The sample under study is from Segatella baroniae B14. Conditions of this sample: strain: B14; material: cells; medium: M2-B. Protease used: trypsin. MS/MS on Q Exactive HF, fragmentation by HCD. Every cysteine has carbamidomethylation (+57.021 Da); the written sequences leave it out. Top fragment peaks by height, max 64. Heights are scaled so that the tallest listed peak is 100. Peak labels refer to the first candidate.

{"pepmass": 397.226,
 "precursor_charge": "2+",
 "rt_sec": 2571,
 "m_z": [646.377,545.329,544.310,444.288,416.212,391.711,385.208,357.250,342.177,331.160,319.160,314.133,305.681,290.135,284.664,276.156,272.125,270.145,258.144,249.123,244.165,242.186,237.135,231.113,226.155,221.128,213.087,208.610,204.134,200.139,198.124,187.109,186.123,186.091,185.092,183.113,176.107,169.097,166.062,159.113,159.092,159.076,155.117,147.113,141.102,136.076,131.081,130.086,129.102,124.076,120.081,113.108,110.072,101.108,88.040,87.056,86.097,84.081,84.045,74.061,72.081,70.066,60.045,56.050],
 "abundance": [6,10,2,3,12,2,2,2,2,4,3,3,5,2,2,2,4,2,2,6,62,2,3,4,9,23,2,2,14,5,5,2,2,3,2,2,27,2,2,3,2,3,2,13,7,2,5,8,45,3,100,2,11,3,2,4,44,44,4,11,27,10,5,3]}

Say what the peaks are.
147.11: y1, 244.17: y2, 357.25: y3, 545.33: y5, 646.38: y6, 249.12: b2, 129.10: y1-H2O, 130.09: y1-NH3, 226.16: y2-H2O, 231.11: b2-H2O, 221.13: a2, 272.13: int(TTS-H2O), 290.14: int(TTS), 60.05: immonium S, 70.07: immonium P, 74.06: immonium T, 84.08: immonium K-NH3, 86.10: immonium L/I, 101.11: immonium K, 120.08: immonium F

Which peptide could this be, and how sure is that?
FTTSIPK
Confidence in the match: very strong

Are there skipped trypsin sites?
No.

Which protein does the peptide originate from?
Putative membrane protein (PBR_0103, D8E0Q3), residues 306 to 312.

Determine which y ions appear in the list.
y1, y2, y3, y5 and y6.

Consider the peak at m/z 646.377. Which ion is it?
Ion y6 is the peak at m/z 646.377: the last 6 residues (TTSIPK), charge 1+.